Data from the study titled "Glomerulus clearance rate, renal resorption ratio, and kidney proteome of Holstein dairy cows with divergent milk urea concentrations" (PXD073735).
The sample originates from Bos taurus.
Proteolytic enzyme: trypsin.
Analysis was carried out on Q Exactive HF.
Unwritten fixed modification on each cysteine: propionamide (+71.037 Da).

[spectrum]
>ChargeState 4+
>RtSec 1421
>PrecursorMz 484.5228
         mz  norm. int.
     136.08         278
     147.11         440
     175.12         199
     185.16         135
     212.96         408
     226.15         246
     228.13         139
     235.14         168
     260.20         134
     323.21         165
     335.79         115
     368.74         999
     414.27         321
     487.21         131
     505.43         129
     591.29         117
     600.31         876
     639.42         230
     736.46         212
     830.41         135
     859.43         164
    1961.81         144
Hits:
#1 SGPKPFSASKPDPPKPVAK | 90%
Formula: C89H143N23O25
Precursor mass error: -0.2 ppm
Explained intensity: 62%
Cleavages seen: 5 of 18
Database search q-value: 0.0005
Organism: Bos taurus
Neutral mass: 1934.062 Da
Residues whose order the peaks leave open: S1-S9, K10-D12, P14-K15, P16-A18
Labelled peaks: 147.11: y1 +K | 414.27: y4 +PVA | 639.42: y6 +PK | 736.46: y7 +P | 368.74: y7(2+) | 859.43: b9 | 600.31: b12(2+) +KPD | 226.15: internal-PK | 323.21: internal-PKP